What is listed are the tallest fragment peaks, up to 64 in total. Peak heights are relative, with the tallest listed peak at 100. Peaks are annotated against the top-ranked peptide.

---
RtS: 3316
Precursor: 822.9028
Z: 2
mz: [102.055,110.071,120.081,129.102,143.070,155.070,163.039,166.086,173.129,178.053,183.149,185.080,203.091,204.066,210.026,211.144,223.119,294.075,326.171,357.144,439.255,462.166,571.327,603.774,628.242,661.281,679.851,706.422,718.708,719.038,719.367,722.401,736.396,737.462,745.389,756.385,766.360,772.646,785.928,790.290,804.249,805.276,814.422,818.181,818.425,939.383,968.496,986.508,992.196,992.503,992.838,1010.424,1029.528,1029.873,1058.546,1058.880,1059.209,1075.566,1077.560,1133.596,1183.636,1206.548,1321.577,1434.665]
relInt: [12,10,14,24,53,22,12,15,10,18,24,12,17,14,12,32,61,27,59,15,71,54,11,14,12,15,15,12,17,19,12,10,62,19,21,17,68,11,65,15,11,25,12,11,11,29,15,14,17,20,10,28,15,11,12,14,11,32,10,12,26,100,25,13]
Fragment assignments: imm E at 102.055 | a2+ at 183.149 | b2+ at 211.144 | y2+ at 294.075 | int PLD at 326.171 | b4+ at 439.255 | y4+ at 462.166 | y11++ at 603.774 | b14++ at 756.385 | y14++ at 766.360 | y8+ at 939.383 | y9+ at 1010.424 | b11+ at 1183.636 | y11+ at 1206.548 | y12+ at 1321.577 | y13+ at 1434.665
Ranked matches: {"IPLDPVAGYKEPAC[+57.0215]D": 0.99}
Calculated monoisotopic mass: 1643.7865 Da
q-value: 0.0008
Taxon: Bos taurus
Observed mass: 1643.791 Da
Order taken from the database: P5-V6, G8-E11, P12-A13

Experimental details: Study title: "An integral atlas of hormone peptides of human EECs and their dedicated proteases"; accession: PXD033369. Organism(s): Homo sapiens. The sample: genotype: CPE knockout. Undigested sample; no protease applied. Instrument | Orbitrap Exploris 480.